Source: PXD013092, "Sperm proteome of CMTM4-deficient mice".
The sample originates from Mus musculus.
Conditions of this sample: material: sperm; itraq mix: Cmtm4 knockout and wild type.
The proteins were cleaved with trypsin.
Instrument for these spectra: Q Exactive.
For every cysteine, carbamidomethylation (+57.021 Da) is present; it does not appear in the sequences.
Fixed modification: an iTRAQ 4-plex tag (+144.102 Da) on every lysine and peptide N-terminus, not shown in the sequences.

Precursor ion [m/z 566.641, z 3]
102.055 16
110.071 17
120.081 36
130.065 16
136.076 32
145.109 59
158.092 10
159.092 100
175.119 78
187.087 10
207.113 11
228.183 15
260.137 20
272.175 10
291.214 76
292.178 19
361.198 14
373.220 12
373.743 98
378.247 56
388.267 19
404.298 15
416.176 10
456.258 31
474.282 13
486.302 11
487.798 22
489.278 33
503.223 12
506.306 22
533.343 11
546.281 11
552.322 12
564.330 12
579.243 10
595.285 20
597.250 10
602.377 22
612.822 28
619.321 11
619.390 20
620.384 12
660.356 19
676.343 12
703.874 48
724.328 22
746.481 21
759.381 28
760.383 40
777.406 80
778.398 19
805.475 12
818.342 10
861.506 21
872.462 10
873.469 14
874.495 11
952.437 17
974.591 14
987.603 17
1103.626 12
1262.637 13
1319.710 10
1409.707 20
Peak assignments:
imm(W) 159.092
y4²⁺ 373.743
y1 175.119
whole tag 145.109
y10²⁺ 703.874
imm(F) 120.081
b8²⁺ 612.822
b5 724.328
y6²⁺ 487.798
y4 746.481
y5 861.506
b4 595.285
b1 292.178
y9²⁺ 660.356
b7 952.437
imm(E) 102.055
y2 361.198
y6 974.591
y3 474.282
y7²⁺ 552.322
y7 1103.626
y1-NH3 158.092
y9 1319.710
Sequences that fit:
- FSSEELDKLWR: secure, 99%
Formula: C72[13C]6H120N18[15N]2O22 | Theoretical neutral mass: 1696.9028 Da | Cleavages seen: 9 of 10 | From protein: Alpha-2-macroglobulin receptor-associated protein (Lrpap1, P55302) | Location: 167-177 | Organism: Mus musculus